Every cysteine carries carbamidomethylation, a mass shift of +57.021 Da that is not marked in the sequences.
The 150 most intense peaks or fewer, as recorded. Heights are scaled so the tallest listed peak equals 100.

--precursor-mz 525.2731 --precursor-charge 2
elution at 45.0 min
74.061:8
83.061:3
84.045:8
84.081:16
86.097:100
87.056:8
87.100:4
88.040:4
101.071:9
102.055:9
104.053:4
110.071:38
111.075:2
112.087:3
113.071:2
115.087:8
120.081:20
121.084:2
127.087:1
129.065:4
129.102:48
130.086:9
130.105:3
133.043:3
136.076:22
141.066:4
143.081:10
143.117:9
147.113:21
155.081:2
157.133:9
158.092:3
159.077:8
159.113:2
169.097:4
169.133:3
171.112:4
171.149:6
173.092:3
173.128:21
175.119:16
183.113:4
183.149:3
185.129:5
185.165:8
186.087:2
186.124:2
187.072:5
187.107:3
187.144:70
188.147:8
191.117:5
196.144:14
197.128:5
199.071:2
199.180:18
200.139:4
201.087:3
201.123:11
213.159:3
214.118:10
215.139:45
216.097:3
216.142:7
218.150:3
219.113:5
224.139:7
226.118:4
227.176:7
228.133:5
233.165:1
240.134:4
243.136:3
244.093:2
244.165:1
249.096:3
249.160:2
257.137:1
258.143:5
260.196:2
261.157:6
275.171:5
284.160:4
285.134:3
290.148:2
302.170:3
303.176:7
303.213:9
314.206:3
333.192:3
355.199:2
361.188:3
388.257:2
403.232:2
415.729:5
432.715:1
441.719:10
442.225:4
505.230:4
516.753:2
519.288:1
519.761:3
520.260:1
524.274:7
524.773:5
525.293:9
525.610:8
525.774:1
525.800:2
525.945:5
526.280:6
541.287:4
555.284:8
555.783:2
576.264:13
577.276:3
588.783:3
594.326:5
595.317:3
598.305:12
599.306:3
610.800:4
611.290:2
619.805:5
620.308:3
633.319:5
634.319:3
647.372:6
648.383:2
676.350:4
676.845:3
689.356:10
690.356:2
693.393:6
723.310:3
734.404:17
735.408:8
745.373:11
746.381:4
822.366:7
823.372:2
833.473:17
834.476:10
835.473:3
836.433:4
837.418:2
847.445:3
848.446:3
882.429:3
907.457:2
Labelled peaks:
175.119: y1
303.176: y3
505.230: y5
576.264: y6
689.356: y7
836.433: y8
907.457: y9
143.081: b2
214.118: b3
361.188: b4
158.092: y1-NH3
115.087: a2
186.124: a3
333.192: a4
516.753: p-NH3++
244.093: internal-DGA
290.148: internal-AAF
403.232: internal-AAFL
86.097: immonium L/I
88.040: immonium D
112.087: immonium R-NH3
120.081: immonium F
87.100: immonium L/I iso1
121.084: immonium F iso1
690.356: y7 iso1
Candidate: AAAFLASDGAR [high]
Monoisotopic mass: 1048.5302 Da
Explained intensity: 22%
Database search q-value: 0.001
Precursor neutral mass: 1048.532 Da
Probably co-isolated: TLVSASTLQK [z=2] - y1 147.113, b2 215.139, y2 275.171, b3 314.206, y3 388.257, y6 647.372, y7 734.404, y8 833.473

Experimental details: Peptides were produced with trypsin as the protease.